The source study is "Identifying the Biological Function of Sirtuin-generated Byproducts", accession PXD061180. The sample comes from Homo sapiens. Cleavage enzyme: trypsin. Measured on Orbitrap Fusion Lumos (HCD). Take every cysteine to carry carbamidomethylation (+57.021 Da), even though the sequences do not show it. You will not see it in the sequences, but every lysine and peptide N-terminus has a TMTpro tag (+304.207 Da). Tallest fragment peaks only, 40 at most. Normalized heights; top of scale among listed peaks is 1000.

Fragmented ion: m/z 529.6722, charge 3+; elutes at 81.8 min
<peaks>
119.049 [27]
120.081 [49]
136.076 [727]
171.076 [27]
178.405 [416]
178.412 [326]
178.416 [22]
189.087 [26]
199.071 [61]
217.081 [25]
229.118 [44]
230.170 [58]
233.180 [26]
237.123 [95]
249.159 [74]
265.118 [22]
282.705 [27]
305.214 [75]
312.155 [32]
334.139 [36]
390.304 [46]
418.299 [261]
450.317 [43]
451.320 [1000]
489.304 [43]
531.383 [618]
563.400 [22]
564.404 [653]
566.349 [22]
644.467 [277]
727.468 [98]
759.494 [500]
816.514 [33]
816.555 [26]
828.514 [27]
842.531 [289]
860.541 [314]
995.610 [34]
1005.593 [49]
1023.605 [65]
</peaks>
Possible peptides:
1) LLLDTYLK	tentative, 45%
2) LLLTDYLK	speculative, 30%
Identified fragments (best match):
451.320  y1
564.404  y2
282.705  y2^2
727.468  y3
828.514  y4
418.299  b1
531.383  b2
644.467  b3
759.494  b4
860.541  b5
1023.605  b6
842.531  b5-H2O
1005.593  b6-H2O
390.304  a1
995.610  a6
189.087  internal DT-CO
199.071  internal DT-H2O
217.081  internal DT
229.118  internal LD
237.123  internal TY-CO
265.118  internal TY
136.076  imm. Y
305.214  tag ion